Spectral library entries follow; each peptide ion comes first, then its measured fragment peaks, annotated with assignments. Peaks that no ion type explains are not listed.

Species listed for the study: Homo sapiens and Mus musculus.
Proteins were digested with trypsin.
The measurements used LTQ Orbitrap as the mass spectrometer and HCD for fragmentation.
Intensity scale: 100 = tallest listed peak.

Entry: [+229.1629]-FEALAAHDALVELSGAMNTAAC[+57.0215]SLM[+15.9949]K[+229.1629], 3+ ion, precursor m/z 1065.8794
110.07	16	immonium H
216.10	3	internal NT
230.17	17	intact tag
253.09	12	internal HD
324.13	10	internal AHD
347.14	2	internal MNT
376.28	12	y1
377.24	2	b1
395.17	4	internal AAHD
437.21	2	internal HDAL
459.31	12	y2-CH4SO
485.27	11	b7 2+
506.28	6	b2
523.31	3	y2
533.78	3	b8-H2O 2+
542.78	100	b8 2+
549.32	2	a3
572.40	5	y3-CH4SO
577.32	13	b3
578.30	71	b9 2+
634.84	23	b10 2+
636.39	2	y3
659.43	9	y4-CH4SO
662.41	3	a4
684.38	6	b11 2+
690.40	18	b4
723.43	3	y4
748.90	9	b12 2+
749.40	9	b12 2+ iso1
761.44	33	b5
804.48	2	a6
819.46	10	y5-CH4SO
832.48	42	b6
883.46	3	y5
890.50	11	y6-CH4SO
941.54	2	a7
954.49	3	y6
961.53	7	y7-CH4SO
969.53	2	b7
1062.58	4	y8-CH4SO
1084.56	7	b8
1155.60	4	b9
1176.62	4	y9-CH4SO
1268.68	3	b10
1307.66	3	y10-CH4SO
1435.72	3	y12-CH4SO
1522.75	3	y13-CH4SO
Reliability: 0.99

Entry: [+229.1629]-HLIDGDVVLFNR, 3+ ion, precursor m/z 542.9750
110.07	4	immonium H
120.08	14	immonium F
158.09	6	y1-NH3
173.06	5	internal DG
175.12	27	y1
184.12	4	b1 2+
185.16	7	internal VL-CO
213.16	6	internal VL
230.17	48	intact tag
240.66	6	b2 2+
262.12	5	internal FN
272.13	19	y2-NH3
288.08	10	internal DGD
289.16	8	y2
339.23	11	a1
354.72	19	b4 2+
367.23	100	b1
383.23	8	b5 2+
387.15	4	internal DGDV
419.20	12	y3-NH3
436.23	43	y3
440.74	46	b6 2+
452.32	9	a2
480.31	85	b2
532.29	8	y4-NH3
549.31	78	y4
593.40	19	b3
631.36	4	y5-NH3
648.38	65	y5
708.42	18	b4
747.45	20	y6
765.44	9	b5
880.47	84	b6
919.50	16	y8
979.54	10	b7
1034.52	21	y9
Reliability: 0.99

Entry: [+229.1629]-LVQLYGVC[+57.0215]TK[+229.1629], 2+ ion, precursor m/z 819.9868
133.04	3	immonium C(cam)
136.08	7	immonium Y
230.17	100	intact tag
315.26	15	a1
343.25	30	b1
376.28	27	y1
414.33	4	a2
442.32	17	b2
477.32	7	y2
542.39	4	a3
570.38	28	b3
637.35	13	y3
655.47	4	a4
683.46	13	b4
736.42	4	y4
793.44	11	y5
846.53	6	b5
903.55	8	b6
956.51	12	y6
1002.62	3	b7
1069.59	6	y7
1197.65	3	y8
1296.72	3	y9
Reliability: 0.99

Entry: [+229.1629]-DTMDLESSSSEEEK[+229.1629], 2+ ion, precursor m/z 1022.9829
230.17	60	intact tag
345.20	35	b1
348.12	4	internal TMD
376.28	24	y1
418.25	13	a2
428.23	2	b2-H2O
446.24	21	b2
487.31	2	y2-H2O
505.32	17	y2
549.29	7	a3
577.28	11	b3
616.35	4	y3-H2O
634.36	13	y3
674.30	4	b4-H2O
692.31	100	b4
745.39	2	y4-H2O
763.40	5	y4
777.40	5	a5
805.39	19	b5
850.43	8	y5
906.44	8	a6
934.44	24	b6
937.47	8	y6
1003.46	4	b7-H2O
1013.98	3	precursor-H2O 2+
1080.51	2	a8
1090.49	4	b8-H2O
1093.52	3	y8-H2O
1108.50	4	b8
1111.53	14	y8
1167.54	2	a9
1177.52	3	b9-H2O
1195.53	3	b9
1222.56	3	y9-H2O
1240.57	7	y9
1264.55	3	b10-H2O
1335.64	2	y10-H2O
1353.65	9	y10
1393.60	2	b11-H2O
1411.61	3	b11
1468.68	3	y11
1540.65	3	b12
1669.69	2	b13
1700.77	3	y13
Reliability: 0.99